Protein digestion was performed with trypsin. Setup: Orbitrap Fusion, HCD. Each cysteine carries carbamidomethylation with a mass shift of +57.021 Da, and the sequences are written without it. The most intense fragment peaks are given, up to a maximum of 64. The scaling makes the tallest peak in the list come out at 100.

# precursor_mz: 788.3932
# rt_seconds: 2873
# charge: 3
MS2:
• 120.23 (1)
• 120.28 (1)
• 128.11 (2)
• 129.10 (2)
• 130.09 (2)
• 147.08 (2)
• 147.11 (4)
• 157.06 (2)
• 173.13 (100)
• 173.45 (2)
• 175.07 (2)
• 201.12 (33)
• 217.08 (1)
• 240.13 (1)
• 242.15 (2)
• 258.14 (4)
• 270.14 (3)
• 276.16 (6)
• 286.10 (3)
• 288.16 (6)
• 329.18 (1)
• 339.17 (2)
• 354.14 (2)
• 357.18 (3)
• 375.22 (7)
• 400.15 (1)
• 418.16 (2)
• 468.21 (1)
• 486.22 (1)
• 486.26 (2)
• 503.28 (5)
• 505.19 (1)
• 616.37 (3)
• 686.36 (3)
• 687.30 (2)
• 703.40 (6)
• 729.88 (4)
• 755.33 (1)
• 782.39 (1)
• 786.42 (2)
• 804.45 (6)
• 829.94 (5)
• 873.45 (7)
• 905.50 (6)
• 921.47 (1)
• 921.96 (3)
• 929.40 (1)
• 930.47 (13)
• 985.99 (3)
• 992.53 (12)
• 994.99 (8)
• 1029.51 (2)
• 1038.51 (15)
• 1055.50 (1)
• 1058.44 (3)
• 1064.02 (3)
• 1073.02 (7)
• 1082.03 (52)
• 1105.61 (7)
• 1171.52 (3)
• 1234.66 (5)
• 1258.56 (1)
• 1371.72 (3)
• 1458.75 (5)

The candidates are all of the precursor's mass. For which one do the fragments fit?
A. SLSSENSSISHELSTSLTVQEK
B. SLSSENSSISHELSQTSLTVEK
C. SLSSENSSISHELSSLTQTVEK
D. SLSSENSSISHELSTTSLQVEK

D

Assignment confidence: 99%
Peak labels:
y1-18	129.10
y1-17	130.09
int. SS-28	147.08
y1	147.11
int. SS-18	157.06
a2	173.13
int. SS	175.07
b2	201.12
int. SE	217.08
int. LQ	242.15
y2-18	258.14
b3-18	270.14
y2	276.16
b3	288.16
int. SLQ	329.18
int. SHE	354.14
b4-18	357.18
y3	375.22
int. SSEN	418.16
b5-18	486.22
y4-17	486.26
y4	503.28
y5	616.37
y12(2+)	686.36
b7-18	687.30
y6	703.40
y13(2+)	729.88
precursor-18(3+)	782.39
y14(2+)	786.42
y7	804.45
y15(2+)	829.94
y16(2+)	873.45
y8	905.50
y17-18(2+)	921.47
y17-17(2+)	921.96
y17(2+)	930.47
y18-18(2+)	985.99
y9	992.53
y18(2+)	994.99
y19-18(2+)	1029.51
y19(2+)	1038.51
y20-18(2+)	1073.02
y20(2+)	1082.03
y10	1105.61
y11	1234.66
b12	1258.56
y12	1371.72
y13	1458.75